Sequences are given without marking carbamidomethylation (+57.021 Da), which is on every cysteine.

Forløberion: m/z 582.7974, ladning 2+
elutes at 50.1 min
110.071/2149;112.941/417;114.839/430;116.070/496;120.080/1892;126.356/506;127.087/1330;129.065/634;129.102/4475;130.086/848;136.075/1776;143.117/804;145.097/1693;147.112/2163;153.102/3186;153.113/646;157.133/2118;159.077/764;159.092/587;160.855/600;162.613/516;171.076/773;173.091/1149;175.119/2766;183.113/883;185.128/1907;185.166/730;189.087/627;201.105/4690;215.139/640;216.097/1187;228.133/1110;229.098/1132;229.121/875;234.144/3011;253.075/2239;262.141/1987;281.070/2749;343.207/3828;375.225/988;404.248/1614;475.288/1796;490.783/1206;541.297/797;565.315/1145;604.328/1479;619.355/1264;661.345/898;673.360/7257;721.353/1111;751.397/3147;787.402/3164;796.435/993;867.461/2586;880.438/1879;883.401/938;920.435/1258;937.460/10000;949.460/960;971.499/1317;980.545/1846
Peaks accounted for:
* 120.080 = imm. F
* 129.065 = b2
* 129.102 = y1-H2O
* 130.086 = y1-NH3
* 147.112 = y1
* 228.133 = b3
* 234.144 = y2
* 404.248 = y4
* 475.288 = y5
* 604.328 = y6
* 751.397 = y7
* 880.438 = y8
* 920.435 = y9-NH3
* 937.460 = y9
Call: AGVGEFEAGISK (confidence 99%)
Mods: none
Molecular formula: C51H81N13O18
Calculated monoisotopic mass: 1163.5823 Da
Precursor error: -1.7 ppm
Share of listed intensity explained: 33%
Bonds covered: 9 of 11
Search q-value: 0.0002
Peptide ends: one end was not made by the enzyme
Order not fixed by the main ion series: A1-G2, G9-I10

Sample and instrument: Biological source: Homo sapiens. The sample: material: retinal pigment epithelium, organelle-enriched fraction; clinical group: early AMD (Minnesota Grading System stage 2). Cleaved with trypsin. Instrument for these spectra: Orbitrap Fusion Lumos.